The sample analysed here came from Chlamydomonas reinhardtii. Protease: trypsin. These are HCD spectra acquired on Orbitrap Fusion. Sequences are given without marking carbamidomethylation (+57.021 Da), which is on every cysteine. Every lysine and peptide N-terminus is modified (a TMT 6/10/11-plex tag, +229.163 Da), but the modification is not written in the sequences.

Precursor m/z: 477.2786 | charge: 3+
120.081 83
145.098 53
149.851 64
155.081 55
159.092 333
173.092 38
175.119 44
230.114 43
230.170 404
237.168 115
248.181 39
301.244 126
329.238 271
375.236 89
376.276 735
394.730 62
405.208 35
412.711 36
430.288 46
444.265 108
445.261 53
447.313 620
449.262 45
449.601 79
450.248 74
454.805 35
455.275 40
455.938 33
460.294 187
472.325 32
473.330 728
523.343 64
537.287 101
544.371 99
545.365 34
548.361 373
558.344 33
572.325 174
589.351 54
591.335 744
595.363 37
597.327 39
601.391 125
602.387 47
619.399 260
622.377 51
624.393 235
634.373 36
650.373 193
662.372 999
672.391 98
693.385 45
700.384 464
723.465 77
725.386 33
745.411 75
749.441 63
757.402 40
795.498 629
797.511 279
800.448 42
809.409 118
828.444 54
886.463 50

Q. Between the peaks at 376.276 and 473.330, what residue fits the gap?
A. Delta = 97.054; match: proline (P) (residue mass 97.053).

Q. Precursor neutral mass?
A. 1428.814 Da; that is (m/z − 1.00728) times 3.

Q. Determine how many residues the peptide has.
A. 8 residues.

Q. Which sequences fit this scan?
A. VDQQWAPK
Confidence in the match: confident, 99%

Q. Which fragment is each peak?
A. 376.276 (y1), 473.330 (y2), 700.384 (b4), 230.170 (tag ion), 159.092 (immonium W), 329.238 (b1), 572.325 (b3), 301.244 (a1), 237.168 (y2^2+), 444.265 (b2), 544.371 (y3), 672.391 (a4), 886.463 (b5)

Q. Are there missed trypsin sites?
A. It has none.

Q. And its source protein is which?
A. Pherophorin domain-containing protein (CHLRE_09g388353v5, A0A2K3DDP9), residues 498 to 505; number of other genes with the same peptide: 2.

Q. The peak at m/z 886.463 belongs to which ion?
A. For m/z 886.463, the assignment is b5: the first 5 residues (VDQQW), charge 1+.